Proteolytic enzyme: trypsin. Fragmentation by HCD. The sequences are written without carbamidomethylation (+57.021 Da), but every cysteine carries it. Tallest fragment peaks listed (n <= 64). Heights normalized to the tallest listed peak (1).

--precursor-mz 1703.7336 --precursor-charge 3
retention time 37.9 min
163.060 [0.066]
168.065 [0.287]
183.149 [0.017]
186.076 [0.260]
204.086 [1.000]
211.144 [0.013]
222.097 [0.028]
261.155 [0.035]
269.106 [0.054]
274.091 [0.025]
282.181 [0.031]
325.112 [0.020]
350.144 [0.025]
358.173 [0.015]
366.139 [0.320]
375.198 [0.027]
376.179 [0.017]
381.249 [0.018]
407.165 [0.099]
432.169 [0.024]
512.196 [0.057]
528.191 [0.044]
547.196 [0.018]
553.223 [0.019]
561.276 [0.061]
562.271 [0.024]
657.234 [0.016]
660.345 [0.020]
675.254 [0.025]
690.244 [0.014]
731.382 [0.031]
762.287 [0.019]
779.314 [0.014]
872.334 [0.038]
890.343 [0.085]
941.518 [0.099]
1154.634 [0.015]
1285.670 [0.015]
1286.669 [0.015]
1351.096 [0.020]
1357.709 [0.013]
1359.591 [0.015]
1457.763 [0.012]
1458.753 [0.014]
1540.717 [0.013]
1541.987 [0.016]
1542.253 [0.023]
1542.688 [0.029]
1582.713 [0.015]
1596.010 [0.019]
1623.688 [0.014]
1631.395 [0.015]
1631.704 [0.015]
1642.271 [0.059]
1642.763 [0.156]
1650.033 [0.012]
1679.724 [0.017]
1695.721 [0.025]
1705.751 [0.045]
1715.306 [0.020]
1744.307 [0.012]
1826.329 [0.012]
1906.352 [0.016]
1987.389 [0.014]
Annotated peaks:
ion	m/z
ox HexNAc-2H2O	168.065
int(PI-CO)	183.149
ox HexNAc-H2O	186.076
ox HexNAc	204.086
int(PI)	211.144
y3	261.155
b2	269.106
int(PIA)	282.181
y4-NH3	358.173
ox HexHexNAc	366.139
y4	375.198
int(VPIA)	381.249
b3	432.169
ox Hex2HexNAc	528.191
b4	547.196
y5	561.276
y6	660.345
b5	675.254
y7	731.382
b6	762.287
b7-H2O	872.334
b7	890.343
y9	941.518
y11	1154.634
y12	1285.670
y12+i	1286.669
y14	1457.763
Y0(2+)	1540.717
b13	1623.688
Y1(2+)	1642.271
Y1(2+)+i	1642.763
Possible peptides:
1. MHYDQSQPPYYNVTAMNVPIAVWNGGK with an N-glycan of about 2029 Da, composition not settled (0.90)